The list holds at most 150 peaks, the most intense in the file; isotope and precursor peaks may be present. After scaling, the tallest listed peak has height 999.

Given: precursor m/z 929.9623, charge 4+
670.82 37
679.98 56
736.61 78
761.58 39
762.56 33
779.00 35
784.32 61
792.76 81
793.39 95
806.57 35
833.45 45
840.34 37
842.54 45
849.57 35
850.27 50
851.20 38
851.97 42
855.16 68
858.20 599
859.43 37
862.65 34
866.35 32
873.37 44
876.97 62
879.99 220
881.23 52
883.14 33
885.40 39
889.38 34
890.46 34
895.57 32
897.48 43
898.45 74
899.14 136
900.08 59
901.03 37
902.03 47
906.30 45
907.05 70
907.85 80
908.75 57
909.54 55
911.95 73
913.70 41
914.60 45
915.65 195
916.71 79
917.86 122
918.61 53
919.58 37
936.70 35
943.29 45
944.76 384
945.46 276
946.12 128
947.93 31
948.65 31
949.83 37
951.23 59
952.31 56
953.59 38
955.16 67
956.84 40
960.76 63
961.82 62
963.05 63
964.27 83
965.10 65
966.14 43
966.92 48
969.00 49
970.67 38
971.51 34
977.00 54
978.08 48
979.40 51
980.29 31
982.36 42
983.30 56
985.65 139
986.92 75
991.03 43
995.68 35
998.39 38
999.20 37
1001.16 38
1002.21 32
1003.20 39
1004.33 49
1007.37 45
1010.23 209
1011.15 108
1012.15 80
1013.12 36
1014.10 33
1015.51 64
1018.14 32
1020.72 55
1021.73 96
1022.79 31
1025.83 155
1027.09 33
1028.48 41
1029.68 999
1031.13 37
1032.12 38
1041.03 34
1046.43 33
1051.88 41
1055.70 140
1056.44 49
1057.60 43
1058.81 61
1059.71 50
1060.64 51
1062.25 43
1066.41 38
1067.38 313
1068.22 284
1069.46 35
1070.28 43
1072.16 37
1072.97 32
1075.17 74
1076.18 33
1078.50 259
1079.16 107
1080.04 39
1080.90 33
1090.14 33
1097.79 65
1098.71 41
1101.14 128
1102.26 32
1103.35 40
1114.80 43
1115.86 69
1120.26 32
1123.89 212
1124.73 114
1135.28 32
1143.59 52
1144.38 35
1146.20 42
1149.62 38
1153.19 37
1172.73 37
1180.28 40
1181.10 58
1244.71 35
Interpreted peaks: y16++ = 944.76; y17++ = 1010.23; y18++ = 1067.38; y19++ = 1123.89; b15++ = 915.65; b16++ = 964.27; b13++ or y7 = 792.76
Potential peptides:
* FNKDQQSAFYEILNMPNLNEEQRN(deam)GFIQSLK | long shot, 20%
* FNKDQQSAFYEILNMPNLNEEQRNGFIQ(deam)SLK | long shot, 10%
* FNKDQQSAFYEILNMPN(deam)LNEEQRNGFIQSLK | long shot, 5%
The peaks do not settle the modification site.

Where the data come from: The sample was taken from Homo sapiens. Conditions of this sample: extract: on-bead tryptic digest of immunoprecipitate; method: Orbitrap Fusion Lumos, 50 cm C18 column. Digestion protease: trypsin. Fragmented using CID. Expect fragment mass errors of up to 0.5 m/z.